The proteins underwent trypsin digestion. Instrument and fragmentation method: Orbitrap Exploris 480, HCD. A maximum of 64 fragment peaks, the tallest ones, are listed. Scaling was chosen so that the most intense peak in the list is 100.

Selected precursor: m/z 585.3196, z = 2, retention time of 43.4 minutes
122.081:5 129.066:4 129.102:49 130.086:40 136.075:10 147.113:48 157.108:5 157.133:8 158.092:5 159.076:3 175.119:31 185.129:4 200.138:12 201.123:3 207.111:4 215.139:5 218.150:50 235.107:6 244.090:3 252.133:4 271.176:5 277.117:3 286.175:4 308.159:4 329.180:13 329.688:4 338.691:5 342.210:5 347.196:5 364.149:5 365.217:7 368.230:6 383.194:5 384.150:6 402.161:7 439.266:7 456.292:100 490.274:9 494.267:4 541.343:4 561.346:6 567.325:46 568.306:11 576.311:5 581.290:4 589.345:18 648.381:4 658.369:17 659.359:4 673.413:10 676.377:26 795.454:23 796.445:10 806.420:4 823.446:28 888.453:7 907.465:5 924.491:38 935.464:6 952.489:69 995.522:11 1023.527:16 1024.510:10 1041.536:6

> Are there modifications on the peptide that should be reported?
No, none.

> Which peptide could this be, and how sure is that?
RVAYVSFEAK
Match probability: 0.99

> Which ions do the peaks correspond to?
129.102 y1-H2O+
130.086 y1-NH3+
136.075 imm(Y)
147.113 y1+
200.138 y2-H2O+
201.123 y2-NH3+
207.111 int(AY-CO)
218.150 y2+
235.107 int(AY)
277.117 int(FE)
286.175 b5-H2O++
329.180 y3-H2O+
329.688 b6-H2O++
338.691 b6++
347.196 y3+
364.149 int(SFE)
490.274 b4+
576.311 precursor-H2O++
581.290 y5+
589.345 b5+
648.381 a6+
658.369 b6-H2O+
676.377 b6+
795.454 a7+
806.420 b7-NH3+
823.446 b7+
924.491 a8+
935.464 b8-NH3+
952.489 b8+
995.522 y9-H2O+
1023.527 b9+

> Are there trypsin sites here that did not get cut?
The enzyme failed to cut after R1, giving a count of 1.